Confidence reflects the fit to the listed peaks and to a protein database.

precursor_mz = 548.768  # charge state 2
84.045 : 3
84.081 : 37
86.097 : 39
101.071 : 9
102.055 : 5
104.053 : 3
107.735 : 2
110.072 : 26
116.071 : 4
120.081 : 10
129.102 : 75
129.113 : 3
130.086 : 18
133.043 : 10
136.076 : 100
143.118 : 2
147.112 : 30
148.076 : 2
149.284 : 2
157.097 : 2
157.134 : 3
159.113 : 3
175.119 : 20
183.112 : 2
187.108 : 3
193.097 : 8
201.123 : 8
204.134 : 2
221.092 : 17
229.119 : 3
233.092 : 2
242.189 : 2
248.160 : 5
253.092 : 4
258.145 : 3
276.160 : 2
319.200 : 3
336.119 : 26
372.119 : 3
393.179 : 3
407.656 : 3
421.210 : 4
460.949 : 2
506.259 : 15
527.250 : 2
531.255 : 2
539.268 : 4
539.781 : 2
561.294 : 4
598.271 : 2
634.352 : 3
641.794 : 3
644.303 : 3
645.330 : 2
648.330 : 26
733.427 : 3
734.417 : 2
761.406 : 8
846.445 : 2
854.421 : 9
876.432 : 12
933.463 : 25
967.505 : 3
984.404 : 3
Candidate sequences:
1. YGDLSNQATK: 0.99
Modifications: none
Molecular formula: C46H73N13O18
Explained intensity: 70%
Bonds covered: 8 of 9
Neutral mass: 1095.521 Da
Residues the ladder does not order: N6-Q7
Interpreted peaks: imm(Y) 136.076, y1-18 129.102, imm(L/I) 86.097, imm(K-17) 84.081, y1 147.112, b3 336.119, y6 648.330, y9 933.463, y1-17 130.086, b2 221.092, y8 876.432, imm(Q) 101.071, a2 193.097, y7 761.406, LS internal 201.123, y2 248.160, y5 561.294, DL internal 229.119, imm(Q-17) 84.045, y3 319.200, LS-18 internal 183.112

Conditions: Digestion was done with trypsin.